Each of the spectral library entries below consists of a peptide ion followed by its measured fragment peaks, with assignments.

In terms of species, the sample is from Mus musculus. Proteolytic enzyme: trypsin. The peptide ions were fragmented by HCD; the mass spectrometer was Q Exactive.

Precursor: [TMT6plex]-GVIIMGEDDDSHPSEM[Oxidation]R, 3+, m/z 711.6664
m=571.284 h=100 <y5-CH4SO>, m=110.072 h=93 <imm H>
m=499.345 h=67 <b3>, m=612.429 h=53 <b4>
m=386.261 h=45 <b2>, m=258.156 h=39 <y2-CH4SO>
m=230.171 h=31 <tag ion>, m=175.119 h=22 <y1>
m=635.283 h=21 <y5>, m=358.266 h=19 <a2>
m=287.192 h=18 <b1>, m=225.098 h=14 <int(SH)>
m=743.469 h=14 <b5>, m=301.207 h=14
m=668.381 h=14, m=376.276 h=14
m=543.335 h=13, m=104.053 h=13 <imm M>
m=471.350 h=11 <a3>, m=755.414 h=9
m=584.434 h=8 <a4>, m=187.071 h=8 <int(GE)>
m=414.292 h=8, m=795.375 h=8 <y7-CH4SO>
m=880.461 h=8, m=474.231 h=8 <y4-CH4SO>
m=800.493 h=7 <b6>, m=553.274 h=7
m=708.341 h=7 <y6-CH4SO>, m=322.155 h=7 <y2>
m=158.093 h=7 <y1-NH3>, m=554.254 h=6
m=1274.618 h=6 <b10>, m=197.104 h=6 <int(SH-CO)>
m=273.213 h=6, m=179.093 h=5
m=704.382 h=5, m=929.536 h=5 <b7>
m=1044.567 h=5 <b8>, m=235.119 h=5 <int(HP)>
Confidence in the match: 0.99

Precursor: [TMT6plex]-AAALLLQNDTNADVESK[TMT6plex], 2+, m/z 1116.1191
m=443.282 h=100 <b3>, m=230.170 h=83 <tag ion>
m=556.366 h=83 <b4>, m=372.245 h=64 <b2>
m=669.450 h=57 <b5>, m=301.208 h=45 <b1>
m=463.308 h=36 <y2>, m=691.421 h=26 <y4>
m=376.277 h=21 <y1>, m=273.212 h=21 <a1>
m=782.535 h=19 <b6>, m=592.352 h=17 <y3>
m=344.250 h=15 <a2>, m=415.287 h=13 <a3>
m=528.373 h=11 <a4>, m=188.160 h=9
m=1092.571 h=8 <y8>, m=641.455 h=7 <a5>
m=806.446 h=7 <y5>, m=877.485 h=5 <y6>
m=1432.675 h=5 <y11-NH3>, m=186.153 h=5
m=176.161 h=4, m=770.442 h=3
m=1140.667 h=3, m=173.150 h=3
m=910.594 h=3 <b7>, m=991.526 h=3 <y7>
m=799.559 h=2, m=1322.654 h=2
m=175.119 h=2, m=832.433 h=2
m=230.159 h=2, m=1207.599 h=2 <y9>
m=1321.636 h=2 <y10>, m=574.342 h=2 <y3-H2O>
m=1108.605 h=2, m=437.249 h=2
m=1562.784 h=2 <y12>, m=1139.652 h=2
Confidence in the match: 0.99